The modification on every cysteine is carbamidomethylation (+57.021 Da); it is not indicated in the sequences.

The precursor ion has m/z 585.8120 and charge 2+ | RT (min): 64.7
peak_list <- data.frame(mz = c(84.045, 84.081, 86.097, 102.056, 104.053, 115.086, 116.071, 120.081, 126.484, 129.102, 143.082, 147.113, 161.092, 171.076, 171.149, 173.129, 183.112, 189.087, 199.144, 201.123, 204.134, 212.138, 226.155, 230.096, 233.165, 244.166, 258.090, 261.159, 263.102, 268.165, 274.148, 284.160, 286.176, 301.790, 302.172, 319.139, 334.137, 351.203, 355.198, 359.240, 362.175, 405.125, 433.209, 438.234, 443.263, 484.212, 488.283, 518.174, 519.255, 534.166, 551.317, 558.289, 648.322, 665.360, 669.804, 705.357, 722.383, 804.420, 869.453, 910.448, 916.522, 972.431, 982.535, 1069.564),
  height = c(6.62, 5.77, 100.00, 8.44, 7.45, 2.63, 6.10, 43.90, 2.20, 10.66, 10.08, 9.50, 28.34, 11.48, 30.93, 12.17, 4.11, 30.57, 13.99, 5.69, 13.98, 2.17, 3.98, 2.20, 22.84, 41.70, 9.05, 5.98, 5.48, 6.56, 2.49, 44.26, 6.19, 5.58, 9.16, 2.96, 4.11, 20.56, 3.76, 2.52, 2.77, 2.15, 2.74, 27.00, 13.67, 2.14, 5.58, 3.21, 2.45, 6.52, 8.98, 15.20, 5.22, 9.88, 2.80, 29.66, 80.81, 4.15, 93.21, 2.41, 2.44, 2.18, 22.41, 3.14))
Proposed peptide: TSLFGNLSFGK
Confidence: 99%
Modifications: none; Chemical formula: C54H83N13O16; Intensity explained: 72%
Peak assignments: 84.081 -> imm(K-NH3), 86.097 -> imm(L/I), 120.081 -> imm(F), 129.102 -> y1-H2O, 147.113 -> y1, 161.092 -> a2, 171.076 -> b2-H2O, 173.129 -> SL-CO internal, 183.112 -> SL-H2O internal, 189.087 -> b2, 201.123 -> SL internal, 204.134 -> y2, 233.165 -> LF-CO internal, 261.159 -> LF internal, 284.160 -> b3-H2O, 302.172 -> b3, 319.139 -> FGN internal, 351.203 -> y3, 438.234 -> y4, 551.317 -> y5, 665.360 -> y6, 705.357 -> y7-NH3, 722.383 -> y7, 869.453 -> y8, 982.535 -> y9, 1069.564 -> y10
Probably co-isolated: VVSM[Oxidation]PCMEVFDAQPK/3 at m/z 585.27, with 199.144 -> b2, 244.166 -> y2, 286.176 -> b3, 433.209 -> b4, 443.263 -> y4, 558.289 -> y5, 804.420 -> y7

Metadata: The analysed material came from Sordaria macrospora. Experimental condition: strain: R19027 (wild type); genotype: wild type; genome: PRJNA391581; material: mycelium; time: 7 days; medium: BMM liquid medium; method: trypsin digestion, pH 8. The peptides result from digestion with trypsin.